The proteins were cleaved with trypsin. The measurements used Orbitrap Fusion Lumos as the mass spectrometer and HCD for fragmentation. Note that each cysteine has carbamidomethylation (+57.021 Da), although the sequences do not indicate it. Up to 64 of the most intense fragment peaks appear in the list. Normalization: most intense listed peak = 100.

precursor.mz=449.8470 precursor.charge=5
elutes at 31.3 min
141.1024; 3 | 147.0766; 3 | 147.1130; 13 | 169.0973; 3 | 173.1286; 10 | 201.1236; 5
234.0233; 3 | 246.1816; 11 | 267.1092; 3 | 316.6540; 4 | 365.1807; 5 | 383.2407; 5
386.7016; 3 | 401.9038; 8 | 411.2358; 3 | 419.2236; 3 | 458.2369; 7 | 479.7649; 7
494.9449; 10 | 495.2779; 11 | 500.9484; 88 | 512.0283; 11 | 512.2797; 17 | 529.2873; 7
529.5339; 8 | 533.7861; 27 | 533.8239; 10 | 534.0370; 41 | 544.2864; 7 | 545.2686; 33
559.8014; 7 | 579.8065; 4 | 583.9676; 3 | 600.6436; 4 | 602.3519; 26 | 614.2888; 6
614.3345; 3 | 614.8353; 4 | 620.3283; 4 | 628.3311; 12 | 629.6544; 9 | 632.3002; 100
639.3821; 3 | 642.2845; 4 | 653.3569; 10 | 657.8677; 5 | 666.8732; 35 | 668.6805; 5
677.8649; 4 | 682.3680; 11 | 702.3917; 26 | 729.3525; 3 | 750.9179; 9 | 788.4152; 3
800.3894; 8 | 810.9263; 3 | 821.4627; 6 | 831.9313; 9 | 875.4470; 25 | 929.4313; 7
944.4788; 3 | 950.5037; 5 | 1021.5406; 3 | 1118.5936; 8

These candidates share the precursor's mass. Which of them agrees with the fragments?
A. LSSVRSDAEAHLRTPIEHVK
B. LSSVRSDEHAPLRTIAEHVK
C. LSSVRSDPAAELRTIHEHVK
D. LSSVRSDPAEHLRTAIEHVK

Answer: D
Matched b and y fragment ions: 11 for A, 11 for B, 12 for C and 16 for D.

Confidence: almost certain, 99%
Peaks accounted for: [(500.9484, "y(13)(3+)"), (666.8732, "y(11)(2+)"), (602.3519, "y(10)(2+)"), (702.3917, "y(12)(2+)"), (512.2797, "y(4)"), (147.1130, "y(1)"), (246.1816, "y(2)"), (682.3680, "y(18)(3+)"), (653.3569, "y(17)(3+)"), (173.1286, "a(2)"), (533.8239, "y(9)(2+)"), (750.9179, "y(13)(2+)"), (401.9038, "y(10)(3+)"), (458.2369, "int. VRSD"), (201.1236, "b(2)"), (383.2407, "y(3)"), (657.8677, "y(11)-H2O(2+)"), (620.3283, "y(16)(3+)"), (810.9263, "b(15)(2+)")]